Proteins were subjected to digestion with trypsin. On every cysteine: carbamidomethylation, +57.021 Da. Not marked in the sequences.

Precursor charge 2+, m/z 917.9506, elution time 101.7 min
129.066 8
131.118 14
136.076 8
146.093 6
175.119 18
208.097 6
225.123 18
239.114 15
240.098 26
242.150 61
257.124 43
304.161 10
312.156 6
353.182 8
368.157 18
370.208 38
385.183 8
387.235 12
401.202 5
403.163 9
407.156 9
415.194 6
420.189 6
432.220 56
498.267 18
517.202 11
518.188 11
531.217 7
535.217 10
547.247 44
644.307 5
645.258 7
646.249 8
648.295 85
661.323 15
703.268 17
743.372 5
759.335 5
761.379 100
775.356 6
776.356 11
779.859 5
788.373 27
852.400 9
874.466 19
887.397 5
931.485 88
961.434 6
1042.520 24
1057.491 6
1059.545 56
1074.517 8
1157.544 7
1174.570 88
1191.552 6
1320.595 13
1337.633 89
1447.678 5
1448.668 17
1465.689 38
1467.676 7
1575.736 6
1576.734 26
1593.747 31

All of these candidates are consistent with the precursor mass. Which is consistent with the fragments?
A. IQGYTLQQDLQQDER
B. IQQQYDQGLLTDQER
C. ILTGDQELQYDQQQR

B, IQQQYDQGLLTDQER.

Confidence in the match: 99%
Labelled peaks: 761.38 y6, 1337.63 y11, 1174.57 y10, 931.49 y8, 648.30 y5, 242.15 b2, 1059.55 y9, 432.22 y3, 547.25 y4, 257.12 internal QQ, 370.21 b3, 1465.69 y12, 1593.75 y13, 788.37 y13-H2O²⁺, 1576.73 y13-NH3, 1042.52 y9-NH3, 874.47 y7, 225.12 b2-NH3, 175.12 y1, 498.27 b4, 1448.67 y12-NH3, 1320.60 y11-NH3, 776.36 b6, 304.16 y2, 535.22 internal QQYD, 852.40 y14-H2O²⁺, 407.16 internal QYD, 136.08 immonium Y, 385.18 internal QQQ, 353.18 b3-NH3, 1074.52 b9, 1157.54 y10-NH3, 1057.49 b9-NH3, 420.19 internal QQY, 961.43 b8, 1575.74 y13-H2O, 415.19 y3-NH3, 743.37 y6-H2O, 644.31 b5-NH3, 887.40 b7-NH3, 759.34 b6-NH3, 1447.68 y12-H2O